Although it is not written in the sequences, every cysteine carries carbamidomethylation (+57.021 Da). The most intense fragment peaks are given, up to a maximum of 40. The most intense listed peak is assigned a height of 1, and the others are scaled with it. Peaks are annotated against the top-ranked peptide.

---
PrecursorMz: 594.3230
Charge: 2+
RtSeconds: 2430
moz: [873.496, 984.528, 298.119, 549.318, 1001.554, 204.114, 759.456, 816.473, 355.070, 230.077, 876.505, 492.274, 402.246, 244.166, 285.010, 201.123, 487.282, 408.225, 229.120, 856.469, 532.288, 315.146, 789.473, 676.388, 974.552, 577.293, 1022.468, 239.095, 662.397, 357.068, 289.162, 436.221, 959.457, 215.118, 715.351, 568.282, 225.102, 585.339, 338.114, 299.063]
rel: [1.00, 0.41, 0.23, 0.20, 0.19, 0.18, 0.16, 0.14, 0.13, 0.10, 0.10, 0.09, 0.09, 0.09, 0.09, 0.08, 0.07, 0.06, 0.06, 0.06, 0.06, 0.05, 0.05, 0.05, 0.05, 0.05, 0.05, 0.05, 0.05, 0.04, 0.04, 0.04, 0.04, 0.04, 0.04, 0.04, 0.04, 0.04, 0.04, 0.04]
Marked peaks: y2 (289.162), b2-NH3 (298.119), b2 (315.146), y3 (402.246), y4-NH3 (532.288), y4 (549.318), PIFLN internal (585.339), y5 (662.397), y6 (759.456), y7 (816.473), y8-NH3 (856.469), y8 (873.496), y9-NH3 (984.528), y9 (1001.554)
Candidates:
  WQGGPIFLNR	0.99
Theoretical neutral mass: 1186.6247 Da
Error: +5.7 ppm
Explained intensity: 62%
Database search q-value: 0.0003
Precursor neutral mass: 1186.631 Da
Residues whose order the peaks leave open: N9-R10

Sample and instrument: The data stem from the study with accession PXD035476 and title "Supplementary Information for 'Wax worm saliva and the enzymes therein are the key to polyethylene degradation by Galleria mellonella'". Organism of origin: Galleria mellonella. Sample conditions: material: saliva; time: larva; medium: beeswax. Proteolytic enzyme: trypsin. Instrument = Q Exactive HF.